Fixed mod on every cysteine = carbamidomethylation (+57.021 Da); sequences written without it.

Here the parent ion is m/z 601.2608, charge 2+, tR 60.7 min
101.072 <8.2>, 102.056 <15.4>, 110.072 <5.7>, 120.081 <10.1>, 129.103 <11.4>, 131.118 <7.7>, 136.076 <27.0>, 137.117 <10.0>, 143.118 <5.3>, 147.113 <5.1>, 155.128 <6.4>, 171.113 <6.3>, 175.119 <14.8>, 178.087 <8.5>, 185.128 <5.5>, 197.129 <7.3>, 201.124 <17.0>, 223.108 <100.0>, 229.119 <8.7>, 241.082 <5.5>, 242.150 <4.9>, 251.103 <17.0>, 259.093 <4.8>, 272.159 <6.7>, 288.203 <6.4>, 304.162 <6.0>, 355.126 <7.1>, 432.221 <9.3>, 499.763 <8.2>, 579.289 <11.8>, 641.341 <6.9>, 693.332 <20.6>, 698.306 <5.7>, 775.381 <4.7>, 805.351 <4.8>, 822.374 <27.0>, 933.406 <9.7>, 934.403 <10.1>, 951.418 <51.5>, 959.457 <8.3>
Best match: SYEENFQER
Estimated probability: 0.99
Next best: none
PTMs: none; Formula: C51H72N14O20; Bonds covered: 7 of 8; Protein's organism: Homo sapiens; Precursor neutral mass: 1200.507 Da; Order taken from the database: S1-Y2
Marked peaks: 175.119: y1, 304.162: y2, 432.221: y3, 579.289: y4, 693.332: y5, 822.374: y6, 951.418: y7, 251.103: b2, 805.351: y6-NH3, 933.406: y7-H2O, 223.108: a2, 241.082: int. EE-H2O, 259.093: int. EE, 101.072: Imm-Q, 102.056: Imm-E, 120.081: Imm-F, 136.076: Imm-Y, 934.403: y7-H2O isotope

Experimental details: Sample species: Homo sapiens. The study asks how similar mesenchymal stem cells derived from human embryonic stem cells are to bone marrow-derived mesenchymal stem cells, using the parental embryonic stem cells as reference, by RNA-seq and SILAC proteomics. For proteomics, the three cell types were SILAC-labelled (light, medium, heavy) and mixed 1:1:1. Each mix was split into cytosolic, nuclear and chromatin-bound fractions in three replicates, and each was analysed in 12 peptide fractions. Recorded for this sample: material: cultured cells; method: SILAC triplex (light, medium, heavy), Q Exactive HCD DDA; mixed cell types: embryonic stem cells, embryonic stem cell-derived MSC, bone marrow-derived MSC; extract: nuclear protein fraction; fraction: 1. Digestion was done with trypsin. Tandem mass spectra were obtained by HCD.